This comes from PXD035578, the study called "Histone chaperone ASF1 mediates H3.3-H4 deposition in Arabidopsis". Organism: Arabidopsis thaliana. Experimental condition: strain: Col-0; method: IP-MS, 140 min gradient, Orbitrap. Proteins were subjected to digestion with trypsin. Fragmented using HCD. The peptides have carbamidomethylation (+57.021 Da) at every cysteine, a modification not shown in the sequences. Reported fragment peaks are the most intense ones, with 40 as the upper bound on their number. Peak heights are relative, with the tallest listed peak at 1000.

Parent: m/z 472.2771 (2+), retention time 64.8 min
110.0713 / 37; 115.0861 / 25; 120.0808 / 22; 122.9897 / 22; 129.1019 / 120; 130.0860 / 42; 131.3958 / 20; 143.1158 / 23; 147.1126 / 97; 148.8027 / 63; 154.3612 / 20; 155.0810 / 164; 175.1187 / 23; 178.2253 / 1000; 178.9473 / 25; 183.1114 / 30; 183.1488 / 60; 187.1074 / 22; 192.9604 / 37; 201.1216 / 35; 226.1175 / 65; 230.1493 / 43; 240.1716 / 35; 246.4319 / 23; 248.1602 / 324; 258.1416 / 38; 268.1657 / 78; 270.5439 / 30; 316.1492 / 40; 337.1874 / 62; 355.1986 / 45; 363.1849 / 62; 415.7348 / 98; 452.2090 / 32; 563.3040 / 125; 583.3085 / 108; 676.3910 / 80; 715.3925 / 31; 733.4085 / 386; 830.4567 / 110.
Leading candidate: LPGLSLDTK
Confidence in the match: very high
Formula: C42H74N10O14 | Calculated mass: 942.5386 Da | Precursor error: +1.1 ppm | Bond coverage: 7 of 8 | Protein: Fcf2 pre-rRNA processing protein (At5g30495, F4KCY1) | Location: 16-24 | Protein's organism: Arabidopsis thaliana
Assignments:
* 129.1019 = y1-H2O
* 130.0860 = y1-NH3
* 147.1126 = y1
* 155.0810 = PG internal
* 183.1114 = LS-H2O internal
* 183.1488 = a2
* 201.1216 = LS internal
* 230.1493 = y2-H2O
* 240.1716 = a3
* 248.1602 = y2
* 268.1657 = b3
* 316.1492 = SLD internal
* 355.1986 = PGLS internal
* 363.1849 = y3
* 415.7348 = y8++
* 563.3040 = y5
* 583.3085 = PGLSLD internal
* 676.3910 = y6
* 715.3925 = y7-H2O
* 733.4085 = y7
* 830.4567 = y8